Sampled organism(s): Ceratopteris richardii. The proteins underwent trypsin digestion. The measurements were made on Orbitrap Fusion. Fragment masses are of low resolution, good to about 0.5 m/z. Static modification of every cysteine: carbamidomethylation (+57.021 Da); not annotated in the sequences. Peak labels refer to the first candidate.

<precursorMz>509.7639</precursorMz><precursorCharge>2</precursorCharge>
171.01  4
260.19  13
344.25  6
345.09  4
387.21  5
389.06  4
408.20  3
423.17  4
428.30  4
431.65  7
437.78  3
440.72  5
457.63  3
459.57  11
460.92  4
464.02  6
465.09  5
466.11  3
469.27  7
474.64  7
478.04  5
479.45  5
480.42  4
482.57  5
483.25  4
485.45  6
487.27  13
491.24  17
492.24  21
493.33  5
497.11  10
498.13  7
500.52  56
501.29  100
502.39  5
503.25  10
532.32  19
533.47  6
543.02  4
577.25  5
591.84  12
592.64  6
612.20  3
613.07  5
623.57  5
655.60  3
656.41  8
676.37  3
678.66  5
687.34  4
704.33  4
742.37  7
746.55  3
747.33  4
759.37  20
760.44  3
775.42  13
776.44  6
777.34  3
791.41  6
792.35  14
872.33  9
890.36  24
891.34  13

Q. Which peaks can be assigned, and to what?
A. y2 at 260.19; y5 at 704.33; y6 at 775.42; y7 at 890.36; b6 at 759.37; b7 at 872.33; y5-NH3 at 687.34; b4-H2O at 483.25; b5-H2O at 612.20; b6-NH3 at 742.37; parent-H2O 2+ at 500.52; b6 isotope at 760.44; y6 isotope at 776.44; y7 isotope at 891.34

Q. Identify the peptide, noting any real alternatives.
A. KDAWEEIK
ID confidence: 0.99

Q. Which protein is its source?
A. 30S ribosomal protein 3, chloroplastic (KP509_29G082200, A0A8T2RB38), residues 112 to 119.